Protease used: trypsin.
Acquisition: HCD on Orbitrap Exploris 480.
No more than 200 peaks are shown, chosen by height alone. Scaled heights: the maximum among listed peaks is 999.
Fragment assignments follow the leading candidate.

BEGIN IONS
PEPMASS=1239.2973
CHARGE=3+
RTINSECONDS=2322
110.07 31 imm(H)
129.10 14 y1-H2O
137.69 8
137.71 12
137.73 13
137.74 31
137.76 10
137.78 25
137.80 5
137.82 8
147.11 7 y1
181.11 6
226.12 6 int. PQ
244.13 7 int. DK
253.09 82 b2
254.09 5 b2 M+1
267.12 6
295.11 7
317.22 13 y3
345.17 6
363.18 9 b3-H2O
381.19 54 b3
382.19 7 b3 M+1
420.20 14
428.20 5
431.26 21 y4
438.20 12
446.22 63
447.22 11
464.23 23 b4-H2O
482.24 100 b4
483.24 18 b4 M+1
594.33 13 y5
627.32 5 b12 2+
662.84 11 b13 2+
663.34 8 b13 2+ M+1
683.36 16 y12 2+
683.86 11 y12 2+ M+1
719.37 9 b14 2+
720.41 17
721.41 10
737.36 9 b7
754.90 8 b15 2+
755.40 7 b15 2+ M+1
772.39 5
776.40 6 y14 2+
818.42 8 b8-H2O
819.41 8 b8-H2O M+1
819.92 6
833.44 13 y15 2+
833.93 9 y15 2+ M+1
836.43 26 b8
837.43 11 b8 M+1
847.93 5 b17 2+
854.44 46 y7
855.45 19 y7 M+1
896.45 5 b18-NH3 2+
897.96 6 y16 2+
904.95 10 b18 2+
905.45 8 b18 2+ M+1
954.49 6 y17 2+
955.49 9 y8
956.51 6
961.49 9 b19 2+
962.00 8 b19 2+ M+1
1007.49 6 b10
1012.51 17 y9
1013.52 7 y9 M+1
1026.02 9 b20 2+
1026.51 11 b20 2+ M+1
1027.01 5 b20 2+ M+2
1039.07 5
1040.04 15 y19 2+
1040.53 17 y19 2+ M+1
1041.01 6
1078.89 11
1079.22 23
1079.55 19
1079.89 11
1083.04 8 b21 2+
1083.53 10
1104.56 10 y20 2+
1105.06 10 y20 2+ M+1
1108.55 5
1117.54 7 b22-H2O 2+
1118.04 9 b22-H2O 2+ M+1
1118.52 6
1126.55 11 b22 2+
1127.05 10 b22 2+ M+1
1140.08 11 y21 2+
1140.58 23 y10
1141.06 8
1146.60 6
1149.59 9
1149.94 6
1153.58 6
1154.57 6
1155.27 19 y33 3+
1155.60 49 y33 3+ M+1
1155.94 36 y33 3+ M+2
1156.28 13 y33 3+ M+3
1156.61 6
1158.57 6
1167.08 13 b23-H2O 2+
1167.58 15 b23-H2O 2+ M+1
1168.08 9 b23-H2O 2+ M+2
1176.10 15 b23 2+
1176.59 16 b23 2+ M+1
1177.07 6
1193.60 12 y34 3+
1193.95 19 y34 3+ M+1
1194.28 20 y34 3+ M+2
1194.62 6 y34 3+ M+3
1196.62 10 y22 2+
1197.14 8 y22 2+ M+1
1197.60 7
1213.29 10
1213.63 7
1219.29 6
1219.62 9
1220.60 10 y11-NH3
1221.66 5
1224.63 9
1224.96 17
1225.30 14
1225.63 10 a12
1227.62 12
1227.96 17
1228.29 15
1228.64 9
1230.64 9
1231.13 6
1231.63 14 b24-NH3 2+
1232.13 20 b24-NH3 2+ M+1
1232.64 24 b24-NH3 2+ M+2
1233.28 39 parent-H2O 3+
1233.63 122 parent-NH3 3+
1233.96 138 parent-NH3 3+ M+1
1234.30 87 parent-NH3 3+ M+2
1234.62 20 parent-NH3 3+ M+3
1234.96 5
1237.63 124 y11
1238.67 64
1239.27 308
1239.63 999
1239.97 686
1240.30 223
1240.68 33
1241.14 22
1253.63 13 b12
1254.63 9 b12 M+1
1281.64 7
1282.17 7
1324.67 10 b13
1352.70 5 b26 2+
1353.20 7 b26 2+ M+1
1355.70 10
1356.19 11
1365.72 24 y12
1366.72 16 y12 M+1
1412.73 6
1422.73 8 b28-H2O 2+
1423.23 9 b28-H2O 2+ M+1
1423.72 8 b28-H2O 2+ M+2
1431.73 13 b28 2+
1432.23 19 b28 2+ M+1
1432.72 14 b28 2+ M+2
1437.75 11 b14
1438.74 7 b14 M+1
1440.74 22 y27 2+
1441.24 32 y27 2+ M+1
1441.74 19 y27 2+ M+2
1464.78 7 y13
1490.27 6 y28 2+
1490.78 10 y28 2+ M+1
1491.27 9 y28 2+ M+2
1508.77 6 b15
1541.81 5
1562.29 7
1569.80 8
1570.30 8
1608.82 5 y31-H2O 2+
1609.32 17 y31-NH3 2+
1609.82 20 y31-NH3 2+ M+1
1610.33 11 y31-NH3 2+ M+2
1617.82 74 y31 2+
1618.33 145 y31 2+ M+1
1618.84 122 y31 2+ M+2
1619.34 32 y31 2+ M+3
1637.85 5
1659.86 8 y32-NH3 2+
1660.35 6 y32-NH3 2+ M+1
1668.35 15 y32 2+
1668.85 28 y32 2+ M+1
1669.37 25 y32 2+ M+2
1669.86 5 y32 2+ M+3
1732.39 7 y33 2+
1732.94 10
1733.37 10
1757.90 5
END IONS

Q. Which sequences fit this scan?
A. HDKTPGTVGNFVALAEGNLENSVKPQGTPYYNGLK - 99%